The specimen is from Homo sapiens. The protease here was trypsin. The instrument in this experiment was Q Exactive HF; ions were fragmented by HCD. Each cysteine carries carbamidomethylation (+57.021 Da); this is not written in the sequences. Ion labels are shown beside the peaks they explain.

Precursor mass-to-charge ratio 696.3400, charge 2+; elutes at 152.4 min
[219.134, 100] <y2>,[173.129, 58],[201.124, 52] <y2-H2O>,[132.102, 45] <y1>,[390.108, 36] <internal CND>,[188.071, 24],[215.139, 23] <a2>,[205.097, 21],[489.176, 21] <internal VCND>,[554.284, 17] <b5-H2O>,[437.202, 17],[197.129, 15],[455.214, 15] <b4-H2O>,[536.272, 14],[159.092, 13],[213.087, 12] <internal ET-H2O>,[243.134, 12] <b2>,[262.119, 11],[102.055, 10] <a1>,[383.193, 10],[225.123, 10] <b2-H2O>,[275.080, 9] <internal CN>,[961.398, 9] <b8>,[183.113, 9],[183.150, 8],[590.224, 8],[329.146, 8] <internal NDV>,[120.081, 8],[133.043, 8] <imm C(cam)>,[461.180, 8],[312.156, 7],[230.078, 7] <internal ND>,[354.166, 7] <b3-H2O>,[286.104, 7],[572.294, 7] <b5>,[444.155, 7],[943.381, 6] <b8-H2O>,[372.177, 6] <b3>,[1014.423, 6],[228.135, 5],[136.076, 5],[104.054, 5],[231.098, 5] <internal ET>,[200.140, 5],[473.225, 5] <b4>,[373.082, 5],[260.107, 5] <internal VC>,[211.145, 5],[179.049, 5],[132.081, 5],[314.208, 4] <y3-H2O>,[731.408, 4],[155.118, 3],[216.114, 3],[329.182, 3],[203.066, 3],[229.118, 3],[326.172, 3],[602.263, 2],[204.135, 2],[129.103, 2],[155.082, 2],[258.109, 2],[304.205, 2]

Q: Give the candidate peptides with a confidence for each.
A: ELETVCNDVLSL
Chance of being right: 0.99

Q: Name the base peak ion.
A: At m/z 219.134: y2, corresponding to the last 2 residues (SL), charge 1+.

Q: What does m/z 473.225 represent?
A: You are looking at b4 at m/z 473.225, which corresponds to the first 4 residues (ELET), charge 1+.

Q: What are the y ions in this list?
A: y1 and y2.

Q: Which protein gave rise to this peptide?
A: 14-3-3 protein eta (YWHAH, Q04917), residues 92 to 103.